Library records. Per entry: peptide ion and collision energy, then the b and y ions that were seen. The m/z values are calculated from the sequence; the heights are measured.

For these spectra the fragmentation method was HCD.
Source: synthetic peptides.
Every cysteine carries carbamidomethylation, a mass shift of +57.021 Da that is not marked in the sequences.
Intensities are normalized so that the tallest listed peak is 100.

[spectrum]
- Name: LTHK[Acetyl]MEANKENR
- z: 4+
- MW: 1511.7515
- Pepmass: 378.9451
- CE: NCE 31
175.119 24 = y1
261.655 2 = b4++
273.653 16 = y4++
289.162 60 = y2
330.675 13 = y5++
352.198 8 = b3
366.193 26 = y6++
418.204 100 = y3
430.715 9 = y7++
433.547 44 = y10+++
446.887 8 = b11+++
467.230 30 = y11+++
496.235 17 = y8++
522.303 6 = b4
546.299 46 = y4
581.288 46 = y9++
649.817 8 = y10++
653.344 3 = b5
660.342 29 = y5
731.379 22 = y6
782.387 1 = b6
860.422 21 = y7
991.463 10 = y8

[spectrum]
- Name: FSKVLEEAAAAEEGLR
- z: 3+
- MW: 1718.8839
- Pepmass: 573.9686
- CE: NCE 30
175.119 9 = y1
235.108 4 = b2
288.203 1 = y2
302.158 1 = y5++
337.677 4 = y6++
345.224 26 = y3
352.703 2 = b6++
363.203 2 = b3
373.196 4 = y7++
408.714 3 = y8++
417.224 12 = b7++
444.233 4 = y9++
452.742 28 = b8++
462.271 5 = b4
474.267 48 = y4
488.261 14 = b9++
523.779 2 = b10++
575.355 6 = b5
603.310 68 = y5
674.347 100 = y6
704.398 9 = b6
745.384 81 = y7
786.915 1 = y15++
816.421 39 = y8
833.440 20 = b7
887.458 11 = y9
904.477 27 = b8
975.515 21 = b9
1016.501 2 = y10
1046.552 8 = b10
1117.589 1 = b11

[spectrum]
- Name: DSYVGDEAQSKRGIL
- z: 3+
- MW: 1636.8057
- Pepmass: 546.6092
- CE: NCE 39
132.102 11 = y1
203.066 29 = b2
245.186 4 = y2
337.221 2 = y6++
366.130 14 = b3
401.251 10 = y7++
436.769 28 = y8++
458.309 28 = y4
501.291 33 = y9++
558.804 13 = y10++
586.404 28 = y5
587.315 92 = y11++
636.849 38 = y12++
673.436 100 = y6
718.381 4 = y13++
801.494 69 = y7
872.531 65 = y8
1001.574 27 = y9
1116.601 8 = y10
1173.622 35 = y11
1272.691 4 = y12

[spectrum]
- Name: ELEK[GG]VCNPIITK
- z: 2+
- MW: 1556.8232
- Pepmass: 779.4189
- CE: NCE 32
147.113 23 = y1
243.134 16 = b2
248.160 82 = y2
361.245 44 = y3
474.329 4 = y4
571.381 57 = y5
593.834 11 = y9++
614.314 4 = b4
658.356 4 = y10++
685.424 24 = y6
713.383 19 = b5
845.455 100 = y7
944.523 82 = y8
987.456 6 = b7
1186.661 24 = y9
1315.704 11 = y10

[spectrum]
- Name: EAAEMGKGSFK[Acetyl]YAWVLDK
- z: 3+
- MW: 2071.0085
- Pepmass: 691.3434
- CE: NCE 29
147.113 23 = y1
201.087 66 = b2
262.140 36 = y2
272.124 14 = b3
375.224 37 = y3
401.167 5 = b4
474.292 33 = y4
532.792 14 = y8++
660.372 47 = y5
731.409 65 = y6
742.401 22 = y12++
770.912 95 = y13++
836.432 100 = y14++
894.472 84 = y7
900.953 39 = y15++
936.472 72 = y16++
971.990 5 = y17++
1064.578 16 = y8
1355.699 18 = y11

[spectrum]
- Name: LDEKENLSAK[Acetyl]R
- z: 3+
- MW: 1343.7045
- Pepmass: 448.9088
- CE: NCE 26
175.119 6 = y1
208.634 2 = y3++
229.118 12 = b2
252.150 6 = y4++
308.692 2 = y5++
345.224 10 = y2
358.161 2 = b3
365.174 3 = b6++
416.262 33 = y3
421.716 3 = b7++
494.283 18 = y8++
503.294 83 = y4
558.804 36 = y9++
615.298 2 = b5
616.318 100 = y10++
729.341 22 = b6
730.421 11 = y6
842.425 7 = b7
859.463 18 = y7
987.558 2 = y8

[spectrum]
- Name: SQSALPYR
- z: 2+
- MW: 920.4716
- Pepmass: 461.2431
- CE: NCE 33
175.119 14 = y1
216.098 38 = b2
303.130 6 = b3
338.182 3 = y2
374.167 1 = b4
435.235 55 = y3
548.319 18 = y4
619.356 24 = y5
706.388 100 = y6

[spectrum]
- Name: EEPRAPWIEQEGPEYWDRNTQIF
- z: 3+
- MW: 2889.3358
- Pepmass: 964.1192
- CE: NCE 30
166.086 61 = y1
259.092 27 = b2
279.170 84 = y2
407.229 5 = y3
433.711 8 = b7++
490.253 19 = b8++
512.246 21 = b4
554.775 21 = b9++
583.283 40 = b5
618.804 19 = b10++
683.325 23 = b11++
711.836 10 = b12++
734.846 8 = y11++
778.421 27 = y6
824.884 10 = b14++
866.416 73 = b7
893.448 37 = y7
906.415 5 = b15++
979.500 92 = b8
1079.527 61 = y8
1108.542 90 = b9
1135.019 13 = b18++
1192.041 13 = b19++
1236.601 32 = b10
1242.590 66 = y9
1306.594 100 = b21++
1316.633 11 = y21++
1363.136 10 = b22++
1365.643 53 = b11
1371.633 6 = y10
1422.665 53 = b12
1468.686 31 = y11
1525.707 29 = y12
1654.750 6 = y13